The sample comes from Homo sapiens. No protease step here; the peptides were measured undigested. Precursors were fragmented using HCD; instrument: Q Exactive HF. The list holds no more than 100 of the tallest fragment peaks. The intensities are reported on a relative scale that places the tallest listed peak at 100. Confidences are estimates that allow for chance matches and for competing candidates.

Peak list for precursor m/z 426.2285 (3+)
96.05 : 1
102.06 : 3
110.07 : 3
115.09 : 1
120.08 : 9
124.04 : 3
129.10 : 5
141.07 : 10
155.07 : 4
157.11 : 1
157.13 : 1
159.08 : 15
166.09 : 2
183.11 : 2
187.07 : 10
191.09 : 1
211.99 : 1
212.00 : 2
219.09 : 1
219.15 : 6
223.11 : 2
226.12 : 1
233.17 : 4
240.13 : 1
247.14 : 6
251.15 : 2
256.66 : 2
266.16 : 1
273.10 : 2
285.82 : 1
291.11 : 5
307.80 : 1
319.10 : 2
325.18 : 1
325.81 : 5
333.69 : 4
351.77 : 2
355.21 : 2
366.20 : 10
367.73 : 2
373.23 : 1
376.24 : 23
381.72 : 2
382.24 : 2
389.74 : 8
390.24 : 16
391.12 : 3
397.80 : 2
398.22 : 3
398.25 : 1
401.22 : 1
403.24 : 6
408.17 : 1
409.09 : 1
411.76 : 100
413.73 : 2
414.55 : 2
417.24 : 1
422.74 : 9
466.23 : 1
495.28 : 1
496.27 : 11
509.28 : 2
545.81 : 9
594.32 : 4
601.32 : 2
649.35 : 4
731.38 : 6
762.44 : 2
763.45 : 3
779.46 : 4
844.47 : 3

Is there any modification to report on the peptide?
No modification to report.

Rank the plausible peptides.
* GEVFIHKDKGF - 0.99

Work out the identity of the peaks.
imm. E	102.06
imm. H	110.07
imm. F	120.08
a2	159.08
y1	166.09
b2	187.07
y2	223.11
y6²⁺	366.20
internal FIH	398.22
y7-H2O²⁺	413.73
y7²⁺	422.74
y4	466.23
y8²⁺	496.27
internal HKDK	509.28
y9²⁺	545.81
y5	594.32
y10-H2O²⁺	601.32
y6	731.38
y7	844.47

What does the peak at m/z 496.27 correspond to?
The peak at m/z 496.27 is assigned to y8²⁺, which represents the last 8 residues (FIHKDKGF), charge 2+.